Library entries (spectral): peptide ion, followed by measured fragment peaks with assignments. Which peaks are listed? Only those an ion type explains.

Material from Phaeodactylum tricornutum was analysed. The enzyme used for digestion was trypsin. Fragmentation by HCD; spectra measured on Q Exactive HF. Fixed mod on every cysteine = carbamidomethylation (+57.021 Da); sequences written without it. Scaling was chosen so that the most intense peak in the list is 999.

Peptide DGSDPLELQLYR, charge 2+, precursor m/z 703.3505
102.055	69	immonium E
136.076	999	immonium Y
145.060	79	a2+
173.055	314	b2+
175.119	440	y1+
242.077	139	b3-H2O+
260.086	75	b3+
338.181	69	y2+
340.187	52	internal PLE
451.265	131	y3+
579.315	80	y4+
692.408	421	y5+
821.453	473	y6+
934.527	219	y7+
1031.585	720	y8+
Est. probability: 0.99

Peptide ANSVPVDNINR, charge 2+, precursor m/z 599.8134
158.093	50	a2+
169.061	57	b2-NH3+
169.133	134	internal VP-CO
175.119	297	y1+
186.088	341	b2+
197.129	60	internal VP
255.109	678	b3-H2O+
272.137	27	y2-NH3+
273.119	262	b3+
289.162	27	y2+
355.164	71	b4-NH3+
414.223	68	y7++
426.198	56	internal PVDN
516.288	250	y4+
539.279	27	internal PVDNI
631.322	106	y5+
730.384	72	y6+
810.411	79	y7-NH3+
827.436	999	y7+
Est. probability: 0.99

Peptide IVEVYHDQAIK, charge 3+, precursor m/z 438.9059
101.071	204	immonium Q
102.055	200	immonium E
110.071	476	immonium H
129.102	856	y1-H2O+
130.086	802	y1-NH3+
136.076	700	immonium Y
147.113	999	y1+
185.165	937	a2+
213.160	193	b2+
260.196	200	y2+
315.130	162	internal DQA
356.194	252	y6++
452.188	255	internal HDQA
459.294	142	y4+
574.316	289	y5+
711.383	252	y6+
874.447	279	y7+
973.513	133	y8+
Est. probability: 0.99

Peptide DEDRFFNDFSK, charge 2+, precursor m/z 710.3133
102.055	72	immonium E
120.081	999	immonium F
129.102	498	y1-H2O+
130.087	317	y1-NH3+
147.113	370	y1+
216.134	121	y2-H2O+
217.082	120	a2+
234.145	310	y2+
235.106	71	internal FS
245.076	36	b2+
381.215	150	y3+
496.241	28	y4+
516.199	58	b4+
663.276	69	b5+
782.344	38	a6+
810.341	71	b6+
924.388	124	b7+
1022.395	37	b8-NH3+
1039.410	547	b8+
1158.504	28	y9-NH3+
1186.463	35	b9+
1245.521	79	a10+
1273.505	28	b10+
Est. probability: 0.99